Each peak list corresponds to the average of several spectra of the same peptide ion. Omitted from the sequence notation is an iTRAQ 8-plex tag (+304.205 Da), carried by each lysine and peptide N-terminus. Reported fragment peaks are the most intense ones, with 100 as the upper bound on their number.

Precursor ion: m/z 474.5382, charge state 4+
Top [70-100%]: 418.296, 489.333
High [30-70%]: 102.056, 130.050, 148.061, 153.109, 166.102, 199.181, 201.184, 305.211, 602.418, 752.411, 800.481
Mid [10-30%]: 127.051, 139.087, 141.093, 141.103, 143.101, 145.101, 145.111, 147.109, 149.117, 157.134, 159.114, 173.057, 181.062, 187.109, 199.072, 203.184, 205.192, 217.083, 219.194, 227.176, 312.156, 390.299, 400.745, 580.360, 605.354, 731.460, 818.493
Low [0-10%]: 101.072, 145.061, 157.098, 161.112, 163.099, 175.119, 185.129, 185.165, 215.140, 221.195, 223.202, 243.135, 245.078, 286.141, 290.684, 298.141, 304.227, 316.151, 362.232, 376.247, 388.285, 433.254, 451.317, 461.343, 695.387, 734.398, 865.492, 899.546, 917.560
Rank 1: IALESVLLGDKE [99%]
Modified residues: only the fixed ones | Species: Escherichia coli
Fragment assignments:
| m/z | ion |
|---|---|
| 102.056 | imm(E) |
| 130.050 | y1-H2O |
| 145.061 | int GD-CO |
| 148.061 | y1 |
| 157.134 | int AL-CO |
| 159.114 | int SV-CO |
| 173.057 | int GD |
| 185.129 | int AL |
| 187.109 | int SV |
| 199.072 | int ES-H2O |
| 199.181 | int LL-CO |
| 215.140 | int LE-CO |
| 217.083 | int ES |
| 227.176 | int LL |
| 243.135 | int LE |
| 286.141 | int LGD |
| 290.684 | y2^2+ |
| 298.141 | int ESV-H2O |
| 305.211 | cleaved tag |
| 316.151 | int ESV |
| 390.299 | a1 |
| 418.296 | b1 |
| 433.254 | y5^2+ |
| 461.343 | a2 |
| 489.333 | b2 |
| 580.360 | y2 |
| 602.418 | b3 |
| 605.354 | int GDK |
| 695.387 | y3 |
| 731.460 | b4 |
| 734.398 | y4-H2O |
| 752.411 | y4 |
| 800.481 | b5-H2O |
| 818.493 | b5 |
| 865.492 | y5 |
| 899.546 | b6-H2O |
| 917.560 | b6 |

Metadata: In terms of species, the sample is from Escherichia coli. Tandem mass spectra were obtained by HCD.